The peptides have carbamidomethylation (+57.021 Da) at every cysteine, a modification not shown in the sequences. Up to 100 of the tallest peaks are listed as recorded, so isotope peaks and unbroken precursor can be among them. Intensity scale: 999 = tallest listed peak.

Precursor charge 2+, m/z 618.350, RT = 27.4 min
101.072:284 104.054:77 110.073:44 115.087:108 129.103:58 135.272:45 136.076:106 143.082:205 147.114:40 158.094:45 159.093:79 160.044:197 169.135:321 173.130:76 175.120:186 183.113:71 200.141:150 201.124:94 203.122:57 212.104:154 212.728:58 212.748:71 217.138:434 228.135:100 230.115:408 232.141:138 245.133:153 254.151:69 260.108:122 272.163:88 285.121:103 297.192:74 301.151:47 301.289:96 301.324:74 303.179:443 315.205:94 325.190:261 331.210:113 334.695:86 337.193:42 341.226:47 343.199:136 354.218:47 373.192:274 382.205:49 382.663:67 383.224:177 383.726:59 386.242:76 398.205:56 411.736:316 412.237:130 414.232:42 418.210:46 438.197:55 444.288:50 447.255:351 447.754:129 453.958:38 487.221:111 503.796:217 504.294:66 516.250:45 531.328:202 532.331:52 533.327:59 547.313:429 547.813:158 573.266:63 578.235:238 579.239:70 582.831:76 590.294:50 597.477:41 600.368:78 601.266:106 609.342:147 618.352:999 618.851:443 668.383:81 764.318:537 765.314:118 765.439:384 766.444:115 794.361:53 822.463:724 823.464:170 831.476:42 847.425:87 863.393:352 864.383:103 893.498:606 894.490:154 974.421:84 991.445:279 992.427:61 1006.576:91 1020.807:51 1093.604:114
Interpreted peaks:
175.120 → y1
232.141 → y2
331.210 → y3
531.328 → y5
668.383 → y6
334.695 → y6++
765.439 → y7
383.224 → y7++
822.463 → y8
411.736 → y8++
893.498 → y9
447.255 → y9++
1006.576 → y10
503.796 → y10++
547.313 → y11++
582.831 → y12++
143.082 → b2
230.115 → b3
343.199 → b4
414.232 → b5
158.094 → y1-NH3
212.104 → b3-H2O
325.190 → b4-H2O
115.087 → a2
315.205 → a4
386.242 → a5
609.342 → parent-H2O++
618.352 → parent++
173.130 → internal-SL-CO
183.113 → internal-SL-H2O
201.124 → internal-SL
254.151 → internal-ASL-H2O
272.163 → internal-ASL
110.073 → imm H
383.726 → y7++ isotope
412.237 → y8++ isotope
447.754 → y9++ isotope
504.294 → y10++ isotope
532.331 → y5 isotope
547.813 → y11++ isotope
618.851 → parent++ isotope
766.444 → y7 isotope
823.464 → y8 isotope
Rank 1: AASLAGPHSIVGR
Assignment confidence: 99%
Elemental formula: C53H90N18O16; Theoretical neutral mass: 1234.6782 Da; Explained intensity: 56%; Bond coverage: 11 of 12; Peptide ends: one end was not made by the enzyme; Order taken from the database: S9-I10

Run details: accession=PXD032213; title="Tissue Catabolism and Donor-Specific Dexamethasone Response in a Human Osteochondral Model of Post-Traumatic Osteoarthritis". The sample analysed here came from Homo sapiens. Sample conditions: material: explant culture medium; clinical group: normal (Collins grade 0-1); treatment: no treatment; time: pooled medium days 3-21; medium: low-glucose phenol red-free DMEM. Digest: trypsin. Which instrument and fragmentation? Q Exactive HF-X and HCD.